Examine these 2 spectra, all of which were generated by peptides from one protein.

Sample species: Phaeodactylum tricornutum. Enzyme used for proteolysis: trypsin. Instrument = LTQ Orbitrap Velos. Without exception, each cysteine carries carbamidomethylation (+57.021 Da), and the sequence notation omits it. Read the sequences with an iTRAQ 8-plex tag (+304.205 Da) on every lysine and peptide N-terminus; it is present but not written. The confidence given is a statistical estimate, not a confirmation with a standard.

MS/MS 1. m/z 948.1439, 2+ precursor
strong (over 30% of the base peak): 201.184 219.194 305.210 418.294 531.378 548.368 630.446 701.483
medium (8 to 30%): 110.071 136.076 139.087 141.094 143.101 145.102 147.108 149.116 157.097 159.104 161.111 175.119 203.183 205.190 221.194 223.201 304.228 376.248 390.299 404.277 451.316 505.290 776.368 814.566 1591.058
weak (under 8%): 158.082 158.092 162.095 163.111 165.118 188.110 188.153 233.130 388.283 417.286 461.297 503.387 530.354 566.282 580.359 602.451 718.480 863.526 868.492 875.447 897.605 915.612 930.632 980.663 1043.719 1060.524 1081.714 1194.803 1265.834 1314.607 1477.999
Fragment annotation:
whole tag 305.210
a1 390.299
b1 418.294
y1 451.316
a2 503.387
y2-18 530.354
b2 531.378
y2 548.368
a3 602.451
b3 630.446
b4 701.483
b5 814.566
b6-18 897.605
b6 915.612
y3 980.663
y4 1081.714
y5 1194.803
y6 1265.834
Best hit: ILVAITKPK
Posterior probability: 0.99

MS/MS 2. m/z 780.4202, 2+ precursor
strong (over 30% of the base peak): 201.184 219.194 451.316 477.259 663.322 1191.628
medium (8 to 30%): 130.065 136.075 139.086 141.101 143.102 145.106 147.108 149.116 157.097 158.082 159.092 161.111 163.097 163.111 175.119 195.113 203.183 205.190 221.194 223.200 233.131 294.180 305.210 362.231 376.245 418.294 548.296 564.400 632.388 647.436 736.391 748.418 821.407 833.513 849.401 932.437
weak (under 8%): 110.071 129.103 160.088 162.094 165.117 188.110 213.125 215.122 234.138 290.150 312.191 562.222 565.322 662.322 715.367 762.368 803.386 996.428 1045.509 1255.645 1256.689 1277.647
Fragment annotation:
imm(W) 159.092
whole tag 305.210
b1 362.231
y1 451.316
b2 477.259
b3 548.296
y2 564.400
y3-64 647.436
b4 663.322
parent-64^2 748.418
a5 821.407
y4-64 833.513
b5 849.401
b6-64 932.437
b6 996.428
Best hit: GDADWM[Oxidation]LK
Posterior probability: 0.99

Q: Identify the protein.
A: ABC transporter domain-containing protein (PHATRDRAFT_27838, B7G0T6).

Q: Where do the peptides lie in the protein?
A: ILVAITKPK (197-205), GDADWMLK (965-972).

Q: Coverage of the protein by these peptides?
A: In residues: 17 of 1040, or 2%.